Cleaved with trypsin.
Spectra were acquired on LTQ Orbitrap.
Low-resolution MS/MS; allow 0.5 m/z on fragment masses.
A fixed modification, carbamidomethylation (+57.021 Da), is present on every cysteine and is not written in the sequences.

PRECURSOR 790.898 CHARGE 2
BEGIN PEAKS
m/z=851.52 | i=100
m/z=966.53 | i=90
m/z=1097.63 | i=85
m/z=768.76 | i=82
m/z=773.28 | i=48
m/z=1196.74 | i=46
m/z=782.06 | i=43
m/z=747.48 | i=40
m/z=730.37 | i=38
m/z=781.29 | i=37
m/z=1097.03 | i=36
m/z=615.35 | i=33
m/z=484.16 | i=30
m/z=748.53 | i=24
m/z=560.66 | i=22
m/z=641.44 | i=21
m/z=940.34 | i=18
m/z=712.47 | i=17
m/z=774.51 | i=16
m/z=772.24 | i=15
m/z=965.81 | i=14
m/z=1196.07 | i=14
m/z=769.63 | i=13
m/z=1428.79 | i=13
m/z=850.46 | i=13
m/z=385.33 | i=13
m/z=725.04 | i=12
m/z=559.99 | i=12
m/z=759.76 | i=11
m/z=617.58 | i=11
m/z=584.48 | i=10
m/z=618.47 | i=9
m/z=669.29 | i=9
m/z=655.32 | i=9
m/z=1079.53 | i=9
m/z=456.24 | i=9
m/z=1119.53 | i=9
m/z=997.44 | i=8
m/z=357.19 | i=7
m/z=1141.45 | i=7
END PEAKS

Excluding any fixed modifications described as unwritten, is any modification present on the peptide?
Yes, this peptide has a heavy SILAC label on K16.

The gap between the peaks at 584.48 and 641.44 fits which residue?
Gap of 56.96 observed, consistent with residue mass 57.02 for glycine (G).

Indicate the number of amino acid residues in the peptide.
16 residues in total.

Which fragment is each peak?
851.52 = y9; 966.53 = y10; 1097.63 = y11; 1196.74 = y12; 782.06 = p-H2O++; 730.37 = b7; 615.35 = b6; 484.16 = b5 or y10++; 641.44 = y7; 940.34 = b9; 712.47 = b7-H2O; 1428.79 = b15; 385.33 = b4; 584.48 = y6; 655.32 = y13++; 1079.53 = y11-H2O; 456.24 = a5; 997.44 = b10; 357.19 = a4; 1141.45 = b12

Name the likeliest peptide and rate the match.
GVDIVMDPLGGSDTAK(+6)
Probability correct: 99%
Competing matches: none in contention

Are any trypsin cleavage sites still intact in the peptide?
No, none.

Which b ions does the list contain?
b4, b6, b7, b9, b10, b12 and b15.